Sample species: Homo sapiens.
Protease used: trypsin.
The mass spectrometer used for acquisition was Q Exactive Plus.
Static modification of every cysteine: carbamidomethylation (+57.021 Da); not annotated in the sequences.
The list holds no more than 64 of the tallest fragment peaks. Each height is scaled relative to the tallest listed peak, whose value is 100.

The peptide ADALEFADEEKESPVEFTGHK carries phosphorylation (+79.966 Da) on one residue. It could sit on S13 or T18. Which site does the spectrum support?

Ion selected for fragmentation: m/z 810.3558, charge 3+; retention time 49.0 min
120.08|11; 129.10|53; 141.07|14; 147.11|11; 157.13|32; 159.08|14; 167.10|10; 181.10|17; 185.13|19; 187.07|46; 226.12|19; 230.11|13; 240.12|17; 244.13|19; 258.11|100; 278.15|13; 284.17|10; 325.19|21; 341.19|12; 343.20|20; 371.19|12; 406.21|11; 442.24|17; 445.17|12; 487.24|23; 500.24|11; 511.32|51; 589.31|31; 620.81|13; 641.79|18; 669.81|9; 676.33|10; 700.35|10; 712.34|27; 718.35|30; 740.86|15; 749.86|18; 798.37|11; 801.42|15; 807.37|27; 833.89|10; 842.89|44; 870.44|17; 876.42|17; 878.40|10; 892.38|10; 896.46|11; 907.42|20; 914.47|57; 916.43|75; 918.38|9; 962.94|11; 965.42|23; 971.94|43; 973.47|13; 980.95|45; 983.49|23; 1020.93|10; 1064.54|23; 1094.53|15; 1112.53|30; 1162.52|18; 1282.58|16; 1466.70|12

The answer is S13, corresponding to ADALEFADEEKES[Phospho]PVEFTGHK. S13 fits y4 at 442.24, y5 at 589.31 and y8 at 914.47; the alternative, T18, fails to.

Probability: 99%
Annotation: {"120.08": "Imm-F", "129.10": "y1-H2O", "147.11": "y1", "157.13": "internal-AL-CO", "159.08": "a2", "185.13": "internal-AL", "187.07": "b2", "230.11": "a3", "258.11": "b3", "284.17": "y2", "341.19": "y3", "343.20": "a4", "371.19": "b4", "442.24": "y4", "500.24": "b5", "589.31": "y5", "620.81": "y11-H3PO4²⁺", "669.81": "y11²⁺", "749.86": "y13-H3PO4²⁺", "807.37": "b15-H3PO4²⁺", "842.89": "y15-H3PO4²⁺", "896.46": "y8-H2O", "914.47": "y8", "916.43": "y16-H3PO4²⁺", "965.42": "y16²⁺", "980.95": "y17-H3PO4²⁺", "983.49": "y9-H3PO4", "1020.93": "y17-H2O²⁺", "1112.53": "y10-H3PO4"}